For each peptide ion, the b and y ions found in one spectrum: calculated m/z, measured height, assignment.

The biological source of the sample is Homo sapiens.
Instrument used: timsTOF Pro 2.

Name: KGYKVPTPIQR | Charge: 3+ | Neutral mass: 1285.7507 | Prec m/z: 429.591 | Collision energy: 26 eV
257.16 : 32.71 "y(4)(2+)"
303.18 : 28.10 "y(2)"
337.21 : 9.68 "b(6)(2+)"
349.19 : 23.50 "b(3)"
387.73 : 4.61 "b(7)(2+)"
416.26 : 35.03 "y(3)"
477.28 : 10.14 "b(4)"
513.31 : 100.00 "y(4)"
576.35 : 35.94 "b(5)"
614.36 : 10.60 "y(5)"
711.41 : 45.63 "y(6)"
774.45 : 5.07 "b(7)"
810.48 : 19.81 "y(7)"

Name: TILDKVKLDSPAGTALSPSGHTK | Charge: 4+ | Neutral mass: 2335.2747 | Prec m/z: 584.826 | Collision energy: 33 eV
248.16 : 57.86 "y(2)"
313.67 : 74.51 "y(6)(2+)"
328.22 : 51.95 "b(3)"
357.18 : 38.23 "y(7)(2+)"
443.25 : 40.19 "b(4)"
529.27 : 53.91 "y(5)"
557.33 : 62.74 "b(10)(2+)"
571.34 : 22.55 "b(5)"
612.32 : 26.46 "y(13)(2+)"
626.33 : 100.00 "y(6)"
669.89 : 49.02 "b(13)(2+)"
670.41 : 23.54 "b(6)"
713.35 : 55.86 "y(15)(2+)"
713.36 : 54.88 "y(7)"
755.93 : 61.77 "b(15)(2+)"
826.44 : 26.46 "y(8)"
897.48 : 9.80 "y(9)"
998.53 : 9.80 "y(10)"
1026.62 : 29.42 "b(9)"
1113.65 : 43.14 "b(10)"
1126.59 : 11.77 "y(12)"

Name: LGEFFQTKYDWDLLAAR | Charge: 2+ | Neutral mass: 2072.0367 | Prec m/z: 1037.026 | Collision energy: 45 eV
246.16 : 20.31 "y(2)"
300.16 : 67.19 "b(3)"
430.28 : 20.31 "y(4)"
447.22 : 100.00 "b(4)"
543.36 : 89.06 "y(5)"
594.29 : 20.31 "b(5)"
658.39 : 81.25 "y(6)"
722.35 : 68.75 "b(6)"
844.47 : 75.00 "y(7)"
951.49 : 68.75 "b(8)"
959.49 : 56.25 "y(8)"
1114.56 : 40.62 "b(9)"
1122.56 : 81.25 "y(9)"
1229.58 : 42.19 "b(10)"
1250.65 : 43.75 "y(10)"
1351.70 : 75.00 "y(11)"
1479.76 : 37.50 "y(12)"
1530.69 : 17.19 "b(12)"
1626.83 : 15.62 "y(13)"

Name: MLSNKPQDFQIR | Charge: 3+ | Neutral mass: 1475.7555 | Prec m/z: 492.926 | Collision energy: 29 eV
452.24 : 16.03 "y(7)(2+)"
516.29 : 30.76 "y(8)(2+)"
563.33 : 36.55 "y(4)"
573.31 : 14.10 "y(9)(2+)"
616.82 : 22.44 "y(10)(2+)"
673.36 : 28.20 "y(11)(2+)"
678.36 : 6.41 "y(5)"
806.42 : 28.86 "y(6)"
903.47 : 100.00 "y(7)"
1031.56 : 7.05 "y(8)"

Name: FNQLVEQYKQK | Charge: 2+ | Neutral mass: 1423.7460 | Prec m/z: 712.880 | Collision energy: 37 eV
262.12 : 15.23 "b(2)"
275.17 : 16.55 "y(2)"
390.18 : 100.00 "b(3)"
403.27 : 29.81 "y(3)"
503.26 : 25.17 "b(4)"
566.33 : 51.66 "y(4)"
602.33 : 6.62 "b(5)"
694.39 : 51.66 "y(5)"
823.43 : 39.75 "y(6)"
922.50 : 27.15 "y(7)"
1022.49 : 24.50 "b(8)"
1035.58 : 74.17 "y(8)"
1163.64 : 7.95 "y(9)"

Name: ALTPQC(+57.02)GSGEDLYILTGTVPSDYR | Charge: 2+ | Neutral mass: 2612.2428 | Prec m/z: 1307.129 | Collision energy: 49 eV
453.21 : 17.24 "y(3)"
511.29 : 18.97 "b(5)"
637.29 : 77.59 "y(5)"
671.32 : 17.24 "b(6)"
736.36 : 55.18 "y(6)"
894.43 : 100.00 "y(8)"
995.48 : 39.65 "y(9)"
1108.56 : 25.85 "y(10)"
1116.46 : 37.94 "b(11)"
1392.61 : 25.85 "b(13)"
1497.79 : 39.65 "y(13)"
1505.69 : 17.24 "b(14)"